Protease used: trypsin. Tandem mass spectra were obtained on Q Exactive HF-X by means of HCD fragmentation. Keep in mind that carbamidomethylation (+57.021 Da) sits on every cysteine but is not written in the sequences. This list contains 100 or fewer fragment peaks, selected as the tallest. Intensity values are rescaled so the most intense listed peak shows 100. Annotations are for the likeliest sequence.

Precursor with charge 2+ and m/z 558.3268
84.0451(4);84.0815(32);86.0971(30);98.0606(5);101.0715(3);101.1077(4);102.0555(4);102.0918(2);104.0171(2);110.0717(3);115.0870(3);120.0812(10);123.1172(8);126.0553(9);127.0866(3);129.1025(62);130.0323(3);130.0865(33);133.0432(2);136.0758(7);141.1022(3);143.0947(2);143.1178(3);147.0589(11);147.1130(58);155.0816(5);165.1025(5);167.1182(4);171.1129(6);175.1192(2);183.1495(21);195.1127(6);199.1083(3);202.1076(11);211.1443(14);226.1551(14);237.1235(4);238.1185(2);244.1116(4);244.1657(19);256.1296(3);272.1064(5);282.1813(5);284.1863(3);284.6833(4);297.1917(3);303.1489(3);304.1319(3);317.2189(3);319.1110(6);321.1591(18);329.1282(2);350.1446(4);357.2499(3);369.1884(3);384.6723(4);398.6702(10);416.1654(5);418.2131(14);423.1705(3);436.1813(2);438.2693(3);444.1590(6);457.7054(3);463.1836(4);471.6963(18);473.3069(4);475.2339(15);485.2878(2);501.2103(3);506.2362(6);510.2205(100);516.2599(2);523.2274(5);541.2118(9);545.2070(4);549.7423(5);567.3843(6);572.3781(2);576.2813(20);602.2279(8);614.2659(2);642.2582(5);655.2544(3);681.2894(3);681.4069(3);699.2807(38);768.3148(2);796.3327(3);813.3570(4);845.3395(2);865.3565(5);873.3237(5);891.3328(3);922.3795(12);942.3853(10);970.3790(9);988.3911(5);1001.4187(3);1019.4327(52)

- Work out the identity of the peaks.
  - y1, 147.1130
- y2, 244.1657
- y3, 357.2499
- y5, 567.3843
- b2, 171.1129
- y1-H2O, 129.1025
- y1-NH3, 130.0865
- y2-H2O, 226.1551
- a2, 143.1178
- imm K-NH3, 84.0815
- imm L/I, 86.0971
- imm K, 101.1077
- imm Y, 136.0758

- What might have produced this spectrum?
  1) LGTYNPLLPK, 98%

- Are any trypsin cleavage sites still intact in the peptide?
  No site was missed.

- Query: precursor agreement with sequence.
  theoretical_mz=558.3266; error=+0.4 ppm.

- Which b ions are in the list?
  b2.

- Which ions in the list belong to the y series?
  y1, y2, y3 and y5.